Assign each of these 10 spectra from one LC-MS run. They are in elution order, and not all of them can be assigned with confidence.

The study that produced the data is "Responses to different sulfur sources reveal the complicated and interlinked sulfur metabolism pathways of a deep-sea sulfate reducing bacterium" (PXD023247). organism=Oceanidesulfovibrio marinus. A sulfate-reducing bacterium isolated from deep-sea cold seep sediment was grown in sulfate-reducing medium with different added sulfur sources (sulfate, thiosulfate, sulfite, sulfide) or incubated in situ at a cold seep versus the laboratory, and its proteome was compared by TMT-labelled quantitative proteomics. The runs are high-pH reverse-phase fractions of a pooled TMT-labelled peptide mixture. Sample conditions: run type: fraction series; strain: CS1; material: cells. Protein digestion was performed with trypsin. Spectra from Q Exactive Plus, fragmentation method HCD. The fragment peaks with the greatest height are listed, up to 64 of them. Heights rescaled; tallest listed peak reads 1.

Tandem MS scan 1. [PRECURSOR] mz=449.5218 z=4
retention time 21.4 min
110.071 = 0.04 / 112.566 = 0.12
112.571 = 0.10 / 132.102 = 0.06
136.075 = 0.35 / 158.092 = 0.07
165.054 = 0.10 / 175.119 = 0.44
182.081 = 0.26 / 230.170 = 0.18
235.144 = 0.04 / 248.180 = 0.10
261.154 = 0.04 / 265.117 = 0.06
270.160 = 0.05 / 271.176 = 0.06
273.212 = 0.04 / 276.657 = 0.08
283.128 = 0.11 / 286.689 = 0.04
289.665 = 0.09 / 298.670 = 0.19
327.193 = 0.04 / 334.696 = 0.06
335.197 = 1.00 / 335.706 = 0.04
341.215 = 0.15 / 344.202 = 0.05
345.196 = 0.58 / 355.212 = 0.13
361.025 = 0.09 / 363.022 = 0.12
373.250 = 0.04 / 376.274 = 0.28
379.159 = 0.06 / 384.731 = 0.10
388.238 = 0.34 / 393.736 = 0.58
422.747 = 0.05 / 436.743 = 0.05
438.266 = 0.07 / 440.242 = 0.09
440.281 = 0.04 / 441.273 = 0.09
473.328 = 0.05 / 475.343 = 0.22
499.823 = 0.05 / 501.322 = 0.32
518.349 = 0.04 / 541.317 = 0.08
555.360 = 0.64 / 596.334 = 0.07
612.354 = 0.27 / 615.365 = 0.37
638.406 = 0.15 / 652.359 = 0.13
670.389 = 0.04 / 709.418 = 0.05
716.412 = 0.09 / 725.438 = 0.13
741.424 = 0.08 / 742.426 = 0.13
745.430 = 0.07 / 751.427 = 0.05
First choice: no peptide assigned

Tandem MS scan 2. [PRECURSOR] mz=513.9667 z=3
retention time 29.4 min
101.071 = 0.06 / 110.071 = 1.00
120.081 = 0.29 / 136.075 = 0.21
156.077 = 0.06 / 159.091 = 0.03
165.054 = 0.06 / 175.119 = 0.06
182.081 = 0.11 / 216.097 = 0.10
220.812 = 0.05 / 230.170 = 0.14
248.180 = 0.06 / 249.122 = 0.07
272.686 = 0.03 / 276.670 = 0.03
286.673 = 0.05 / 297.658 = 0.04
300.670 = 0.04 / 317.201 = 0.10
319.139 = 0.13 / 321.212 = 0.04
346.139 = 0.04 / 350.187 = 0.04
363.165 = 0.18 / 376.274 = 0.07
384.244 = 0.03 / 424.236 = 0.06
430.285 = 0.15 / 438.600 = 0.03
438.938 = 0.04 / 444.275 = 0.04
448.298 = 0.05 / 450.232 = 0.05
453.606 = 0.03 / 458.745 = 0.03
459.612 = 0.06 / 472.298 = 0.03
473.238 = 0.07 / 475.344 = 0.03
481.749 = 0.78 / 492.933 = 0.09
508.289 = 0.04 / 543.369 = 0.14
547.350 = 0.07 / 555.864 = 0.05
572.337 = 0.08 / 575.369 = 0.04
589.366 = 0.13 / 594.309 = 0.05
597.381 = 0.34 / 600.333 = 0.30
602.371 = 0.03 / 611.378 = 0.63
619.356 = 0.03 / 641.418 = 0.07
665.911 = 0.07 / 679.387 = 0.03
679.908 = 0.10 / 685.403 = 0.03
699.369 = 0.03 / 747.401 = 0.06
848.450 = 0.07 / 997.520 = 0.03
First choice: [TMT6plex]-SLIPVRPTQHY, probability 0.99
Intensity explained: 43%; Bonds covered: 7 of 10; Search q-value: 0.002; Species: Oceanidesulfovibrio marinus
Peak identities: 110.071 (imm. H), 611.378 (b9++), 136.075 (imm. Y), 430.285 (b2), 543.369 (b3), 230.170 (intact tag), 319.139 (y2), 182.081 (y1), 317.201 (b1), 679.908 (b10++), 547.350 (b8++), 101.071 (imm. Q), 448.298 (b6++), 508.289 (precursor-NH3+++), 997.520 (y8), 679.387 (internal PVRPTQ), 602.371 (b9-H2O++)

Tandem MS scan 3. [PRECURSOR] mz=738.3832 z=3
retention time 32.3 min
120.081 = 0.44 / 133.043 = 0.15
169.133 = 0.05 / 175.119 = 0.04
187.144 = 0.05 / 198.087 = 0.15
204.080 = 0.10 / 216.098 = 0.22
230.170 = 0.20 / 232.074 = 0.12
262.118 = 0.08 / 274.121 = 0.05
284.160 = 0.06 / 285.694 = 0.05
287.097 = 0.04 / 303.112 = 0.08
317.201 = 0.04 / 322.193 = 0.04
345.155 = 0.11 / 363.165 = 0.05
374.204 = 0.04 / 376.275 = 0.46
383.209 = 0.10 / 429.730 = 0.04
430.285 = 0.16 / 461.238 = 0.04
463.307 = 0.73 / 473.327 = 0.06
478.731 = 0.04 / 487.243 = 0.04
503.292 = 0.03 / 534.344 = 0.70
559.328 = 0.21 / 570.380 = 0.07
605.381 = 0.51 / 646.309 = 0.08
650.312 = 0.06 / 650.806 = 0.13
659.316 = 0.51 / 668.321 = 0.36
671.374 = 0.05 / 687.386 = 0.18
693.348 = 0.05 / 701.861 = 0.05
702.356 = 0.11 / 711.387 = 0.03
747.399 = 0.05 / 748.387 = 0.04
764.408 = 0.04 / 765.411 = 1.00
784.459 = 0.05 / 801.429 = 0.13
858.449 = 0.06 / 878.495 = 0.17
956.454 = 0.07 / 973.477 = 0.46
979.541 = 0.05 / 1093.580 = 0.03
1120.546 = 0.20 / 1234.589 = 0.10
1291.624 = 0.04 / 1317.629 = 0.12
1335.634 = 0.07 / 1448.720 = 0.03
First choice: [TMT6plex]-AC[Carbamidomethyl]PIIIEDC[Carbamidomethyl]AQAHGASLR with an M+2 precursor, probability 0.30
Peak identities: 230.170 (intact tag), 133.043 (imm. C(cam)), 671.374 (b4), 784.459 (b5), 175.119 (y1), 461.238 (b2), 503.292 (y5), 711.387 (y7)

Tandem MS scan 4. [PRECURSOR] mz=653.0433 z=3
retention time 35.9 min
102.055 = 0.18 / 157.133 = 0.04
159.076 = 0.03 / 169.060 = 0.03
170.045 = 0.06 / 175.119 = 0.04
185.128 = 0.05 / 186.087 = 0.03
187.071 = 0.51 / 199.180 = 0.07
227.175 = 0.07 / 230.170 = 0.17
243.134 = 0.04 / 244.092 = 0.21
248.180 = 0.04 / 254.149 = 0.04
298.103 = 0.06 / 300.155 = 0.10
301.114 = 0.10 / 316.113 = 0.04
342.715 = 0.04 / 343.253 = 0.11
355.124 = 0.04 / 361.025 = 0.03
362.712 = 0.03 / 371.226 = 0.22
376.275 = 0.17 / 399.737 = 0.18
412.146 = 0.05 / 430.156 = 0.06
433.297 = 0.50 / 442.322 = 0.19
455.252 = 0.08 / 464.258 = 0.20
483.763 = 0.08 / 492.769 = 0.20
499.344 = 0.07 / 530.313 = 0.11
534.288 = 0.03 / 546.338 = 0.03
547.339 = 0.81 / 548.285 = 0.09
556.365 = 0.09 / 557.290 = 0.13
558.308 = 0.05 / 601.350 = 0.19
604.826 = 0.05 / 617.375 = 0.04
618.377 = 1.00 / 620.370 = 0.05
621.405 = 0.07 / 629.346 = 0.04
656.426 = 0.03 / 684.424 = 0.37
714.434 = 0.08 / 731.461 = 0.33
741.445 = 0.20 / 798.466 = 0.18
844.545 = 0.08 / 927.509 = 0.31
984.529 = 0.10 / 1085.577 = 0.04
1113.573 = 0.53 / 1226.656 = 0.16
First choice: [TMT6plex]-IVGGQGGEGELLANGK[TMT6plex], probability 0.99
Intensity explained: 79%; Bonds covered: 15 of 15; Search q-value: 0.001
Peak identities: 618.377 (y4), 547.339 (y3), 1113.573 (b10), 187.071 (internal GE), 433.297 (y2), 684.424 (b5), 731.461 (y5), 927.509 (b8), 244.092 (internal GGE), 741.445 (b6), 601.350 (y4-NH3), 442.322 (b2), 798.466 (b7), 102.055 (imm. E), 376.275 (y1), 230.170 (intact tag), 1226.656 (b11), 343.253 (b1), 530.313 (y3-NH3), 300.155 (internal GEL), 984.529 (b9), 301.114 (internal GGEG), 556.365 (b4), 844.545 (y6), 714.434 (y5-NH3), 227.175 (internal LL), 499.344 (b3), 199.180 (internal LL-CO), 298.103 (internal EGE-H2O), 185.128 (internal LA), 1085.577 (a10), 316.113 (internal EGE), 157.133 (internal LA-CO), 243.134 (internal EL), 159.076 (internal GE-CO), 169.060 (internal GE-H2O), 186.087 (internal GQ), 656.426 (a5)

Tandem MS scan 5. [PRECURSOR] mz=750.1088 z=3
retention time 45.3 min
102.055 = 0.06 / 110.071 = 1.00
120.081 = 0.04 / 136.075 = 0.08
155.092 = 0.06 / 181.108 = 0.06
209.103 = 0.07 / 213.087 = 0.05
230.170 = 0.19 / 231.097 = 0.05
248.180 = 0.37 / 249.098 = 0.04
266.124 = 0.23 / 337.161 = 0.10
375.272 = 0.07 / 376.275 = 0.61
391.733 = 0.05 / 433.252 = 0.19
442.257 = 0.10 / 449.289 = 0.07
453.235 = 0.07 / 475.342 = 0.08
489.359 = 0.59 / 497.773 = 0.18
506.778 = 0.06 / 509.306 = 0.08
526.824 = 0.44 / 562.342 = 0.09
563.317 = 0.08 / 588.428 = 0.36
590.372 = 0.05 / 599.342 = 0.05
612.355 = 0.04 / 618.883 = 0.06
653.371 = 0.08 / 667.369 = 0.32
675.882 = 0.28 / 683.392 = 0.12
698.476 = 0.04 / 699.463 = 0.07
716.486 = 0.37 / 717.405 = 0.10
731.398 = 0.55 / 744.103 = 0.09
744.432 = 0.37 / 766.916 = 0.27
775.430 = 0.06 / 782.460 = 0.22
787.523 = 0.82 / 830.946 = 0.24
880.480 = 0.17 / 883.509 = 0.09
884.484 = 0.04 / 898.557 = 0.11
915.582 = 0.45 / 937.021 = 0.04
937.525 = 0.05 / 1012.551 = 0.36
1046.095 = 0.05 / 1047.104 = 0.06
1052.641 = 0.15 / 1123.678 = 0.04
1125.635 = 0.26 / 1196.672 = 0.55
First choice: [TMT6plex]-Q[Ammonia-loss]SALAVTELAHQAQVLK[TMT6plex], probability 0.70
Peak identities: 110.071 (imm. H), 787.523 (y5), 376.275 (y1), 489.359 (y2), 1196.672 (b10), 731.398 (b12++), 915.582 (y6), 526.824 (y7++), 716.486 (y4), 744.432 (precursor-NH3+++), 588.428 (y3), 1012.551 (b8), 667.369 (b11++), 766.916 (b13++), 1125.635 (b9), 830.946 (b14++), 266.124 (internal HQ), 782.460 (b6), 230.170 (intact tag), 880.480 (b15++), 1052.641 (y7), 683.392 (b5), 898.557 (y6-NH3), 337.161 (internal AHQ), 562.342 (y8++), 883.509 (b7), 744.103 (precursor-H2O+++), 209.103 (internal AH), 699.463 (y4-NH3), 102.055 (imm. E), 618.883 (y9++), 181.108 (internal AH-CO), 213.087 (internal TE-H2O), 937.525 (b16++ iso1), 231.097 (internal TE), 1123.678 (y8), 612.355 (b4), 698.476 (y4-H2O), 937.021 (b16++)

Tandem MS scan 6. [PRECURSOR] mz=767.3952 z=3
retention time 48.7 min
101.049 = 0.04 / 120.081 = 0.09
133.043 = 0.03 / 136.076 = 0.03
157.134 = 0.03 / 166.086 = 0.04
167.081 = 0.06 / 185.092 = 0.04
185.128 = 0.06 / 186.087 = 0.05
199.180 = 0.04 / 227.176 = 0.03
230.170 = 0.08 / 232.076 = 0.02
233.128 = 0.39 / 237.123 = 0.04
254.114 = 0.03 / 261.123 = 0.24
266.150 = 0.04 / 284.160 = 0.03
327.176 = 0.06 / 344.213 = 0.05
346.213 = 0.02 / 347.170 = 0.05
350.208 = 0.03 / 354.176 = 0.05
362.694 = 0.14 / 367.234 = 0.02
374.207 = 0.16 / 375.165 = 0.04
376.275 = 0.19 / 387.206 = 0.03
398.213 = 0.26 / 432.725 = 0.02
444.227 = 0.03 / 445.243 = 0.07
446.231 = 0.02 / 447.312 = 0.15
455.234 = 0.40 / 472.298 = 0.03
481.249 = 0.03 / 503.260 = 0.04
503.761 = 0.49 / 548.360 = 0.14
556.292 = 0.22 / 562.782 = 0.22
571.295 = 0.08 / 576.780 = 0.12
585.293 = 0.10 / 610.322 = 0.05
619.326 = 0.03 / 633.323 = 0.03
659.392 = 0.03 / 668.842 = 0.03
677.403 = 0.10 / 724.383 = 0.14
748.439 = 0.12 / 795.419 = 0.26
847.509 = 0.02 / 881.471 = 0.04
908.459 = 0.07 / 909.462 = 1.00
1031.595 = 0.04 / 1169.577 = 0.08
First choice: ILC[Carbamidomethyl]AVDFSEFSPSVAETAK[TMT6plex], probability 0.90
Intensity explained: 16%; Bonds covered: 9 of 18; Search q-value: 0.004; Species: Oceanidesulfovibrio marinus
Peak identities: 376.275 (y1), 447.312 (y2), 548.360 (y3), 748.439 (y5), 677.403 (y4), 120.081 (imm. F), 230.170 (intact tag), 199.180 (a2), 1031.595 (y8), 133.043 (imm. C(cam)), 227.176 (b2), 387.206 (b3), 659.392 (y4-H2O), 847.509 (y6)

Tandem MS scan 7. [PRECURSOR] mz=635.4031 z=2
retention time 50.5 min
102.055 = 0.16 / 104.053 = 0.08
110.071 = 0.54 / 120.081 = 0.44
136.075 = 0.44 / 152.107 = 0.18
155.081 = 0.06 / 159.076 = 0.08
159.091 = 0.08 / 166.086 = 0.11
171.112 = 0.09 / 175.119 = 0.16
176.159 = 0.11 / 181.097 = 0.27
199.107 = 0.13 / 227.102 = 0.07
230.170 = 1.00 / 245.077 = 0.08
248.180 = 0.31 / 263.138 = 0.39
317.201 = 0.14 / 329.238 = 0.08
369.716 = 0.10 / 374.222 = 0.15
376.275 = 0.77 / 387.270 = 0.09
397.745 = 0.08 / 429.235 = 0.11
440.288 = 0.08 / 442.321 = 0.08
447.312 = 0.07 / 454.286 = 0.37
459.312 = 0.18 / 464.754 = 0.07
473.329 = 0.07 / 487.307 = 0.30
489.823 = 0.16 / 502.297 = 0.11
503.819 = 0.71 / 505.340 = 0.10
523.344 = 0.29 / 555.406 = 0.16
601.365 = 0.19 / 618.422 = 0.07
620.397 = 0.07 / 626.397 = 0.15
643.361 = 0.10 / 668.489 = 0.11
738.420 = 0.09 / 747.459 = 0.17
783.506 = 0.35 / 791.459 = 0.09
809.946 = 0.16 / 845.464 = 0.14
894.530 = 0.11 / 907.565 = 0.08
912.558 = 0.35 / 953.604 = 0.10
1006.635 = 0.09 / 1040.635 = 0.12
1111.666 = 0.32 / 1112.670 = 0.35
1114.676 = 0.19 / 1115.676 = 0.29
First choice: [TMT6plex]-SGIFLFK[TMT6plex], probability 0.95
Intensity explained: 30%; Bonds covered: 5 of 6; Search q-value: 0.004
Peak identities: 230.170 (intact tag), 376.275 (y1), 120.081 (imm. F), 487.307 (b3), 523.344 (y2), 459.312 (a3), 747.459 (b5), 626.397 (precursor-H2O++), 374.222 (b2), 317.201 (b1), 894.530 (b6), 953.604 (y6)

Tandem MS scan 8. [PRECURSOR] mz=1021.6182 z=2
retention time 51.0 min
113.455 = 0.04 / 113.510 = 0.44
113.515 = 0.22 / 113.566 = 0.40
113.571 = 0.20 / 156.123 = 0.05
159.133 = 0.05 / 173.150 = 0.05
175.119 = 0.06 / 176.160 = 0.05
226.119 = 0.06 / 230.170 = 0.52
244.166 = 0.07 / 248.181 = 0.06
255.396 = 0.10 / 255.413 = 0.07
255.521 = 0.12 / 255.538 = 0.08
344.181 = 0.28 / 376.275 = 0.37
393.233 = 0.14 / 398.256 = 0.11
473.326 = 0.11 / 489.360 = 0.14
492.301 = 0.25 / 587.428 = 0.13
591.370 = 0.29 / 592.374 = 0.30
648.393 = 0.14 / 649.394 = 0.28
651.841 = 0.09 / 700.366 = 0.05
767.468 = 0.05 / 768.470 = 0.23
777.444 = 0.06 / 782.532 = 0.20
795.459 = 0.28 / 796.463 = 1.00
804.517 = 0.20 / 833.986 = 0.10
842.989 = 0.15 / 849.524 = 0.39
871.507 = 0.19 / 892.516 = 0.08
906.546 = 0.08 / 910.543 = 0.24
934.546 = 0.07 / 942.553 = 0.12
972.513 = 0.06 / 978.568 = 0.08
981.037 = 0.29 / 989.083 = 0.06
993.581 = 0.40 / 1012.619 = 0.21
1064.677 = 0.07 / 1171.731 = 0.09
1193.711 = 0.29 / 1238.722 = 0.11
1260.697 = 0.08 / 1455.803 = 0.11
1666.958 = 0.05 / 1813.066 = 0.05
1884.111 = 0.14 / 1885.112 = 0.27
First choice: unknown

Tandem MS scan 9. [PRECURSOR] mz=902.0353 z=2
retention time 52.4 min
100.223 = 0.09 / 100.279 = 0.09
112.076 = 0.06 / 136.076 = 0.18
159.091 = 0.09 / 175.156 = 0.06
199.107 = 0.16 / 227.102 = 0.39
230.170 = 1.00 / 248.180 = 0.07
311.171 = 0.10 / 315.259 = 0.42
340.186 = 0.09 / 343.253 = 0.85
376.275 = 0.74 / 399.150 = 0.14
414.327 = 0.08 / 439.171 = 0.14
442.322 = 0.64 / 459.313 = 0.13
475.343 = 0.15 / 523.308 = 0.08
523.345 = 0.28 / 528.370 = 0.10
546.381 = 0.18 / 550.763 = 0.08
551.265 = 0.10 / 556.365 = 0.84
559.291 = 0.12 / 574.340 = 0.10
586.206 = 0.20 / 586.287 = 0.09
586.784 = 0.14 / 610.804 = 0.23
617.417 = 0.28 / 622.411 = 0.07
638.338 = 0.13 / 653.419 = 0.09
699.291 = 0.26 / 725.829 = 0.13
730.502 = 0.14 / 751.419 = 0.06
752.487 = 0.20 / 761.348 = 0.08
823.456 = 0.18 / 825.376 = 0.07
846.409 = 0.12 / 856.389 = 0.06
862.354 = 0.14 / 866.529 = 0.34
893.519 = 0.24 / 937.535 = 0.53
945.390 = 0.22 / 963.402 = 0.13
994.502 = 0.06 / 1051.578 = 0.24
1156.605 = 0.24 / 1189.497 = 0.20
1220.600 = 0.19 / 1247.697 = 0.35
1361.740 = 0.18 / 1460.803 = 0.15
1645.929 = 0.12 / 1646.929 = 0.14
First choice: [TMT6plex]-IVNPVNPW[Dioxidation]VFK[TMT6plex], probability 0.90
Intensity explained: 57%; Bonds covered: 9 of 10; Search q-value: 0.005
Peak identities: 230.170 (intact tag), 343.253 (b1), 556.365 (b3), 376.275 (y1), 442.322 (b2), 937.535 (y5), 315.259 (a1), 1247.697 (y8), 866.529 (b6), 523.345 (y2), 1051.578 (y6), 893.519 (precursor-NH3++), 752.487 (b5), 1361.740 (y9), 823.456 (y4-NH3), 1460.803 (y10), 528.370 (a3), 311.171 (internal VNP), 653.419 (b4), 159.091 (imm. W), 414.327 (a2), 622.411 (y3)

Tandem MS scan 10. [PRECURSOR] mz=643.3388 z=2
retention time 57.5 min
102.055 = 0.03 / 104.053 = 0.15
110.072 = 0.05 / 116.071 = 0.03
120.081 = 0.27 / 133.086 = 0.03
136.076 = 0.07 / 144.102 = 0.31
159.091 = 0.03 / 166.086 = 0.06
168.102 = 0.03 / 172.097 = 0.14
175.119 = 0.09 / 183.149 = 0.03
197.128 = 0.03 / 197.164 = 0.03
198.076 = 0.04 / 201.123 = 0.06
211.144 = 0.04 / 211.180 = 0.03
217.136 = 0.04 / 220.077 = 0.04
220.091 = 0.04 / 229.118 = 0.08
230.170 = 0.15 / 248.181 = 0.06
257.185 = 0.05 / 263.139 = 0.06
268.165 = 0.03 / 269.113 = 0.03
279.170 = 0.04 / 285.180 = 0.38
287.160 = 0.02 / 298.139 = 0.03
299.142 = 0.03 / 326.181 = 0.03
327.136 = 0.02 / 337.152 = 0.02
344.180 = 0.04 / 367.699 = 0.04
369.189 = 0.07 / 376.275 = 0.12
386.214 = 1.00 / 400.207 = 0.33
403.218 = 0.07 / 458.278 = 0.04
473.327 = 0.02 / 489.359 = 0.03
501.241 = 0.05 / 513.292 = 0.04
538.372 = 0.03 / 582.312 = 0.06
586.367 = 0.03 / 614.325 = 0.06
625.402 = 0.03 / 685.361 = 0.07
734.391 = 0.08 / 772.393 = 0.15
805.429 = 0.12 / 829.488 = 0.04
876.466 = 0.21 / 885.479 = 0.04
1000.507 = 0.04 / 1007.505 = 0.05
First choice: [TMT6plex]-EVFEAAMLF, probability 0.85
Intensity explained: 22%; Bonds covered: 6 of 8; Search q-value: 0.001; Species: Oceanidesulfovibrio marinus
Peak identities: 120.081 (imm. F), 876.466 (b6), 104.053 (imm. M), 230.170 (intact tag), 805.429 (b5), 734.391 (b4), 166.086 (y1), 1007.505 (b7), 279.170 (y2), 458.278 (b2), 102.055 (imm. E)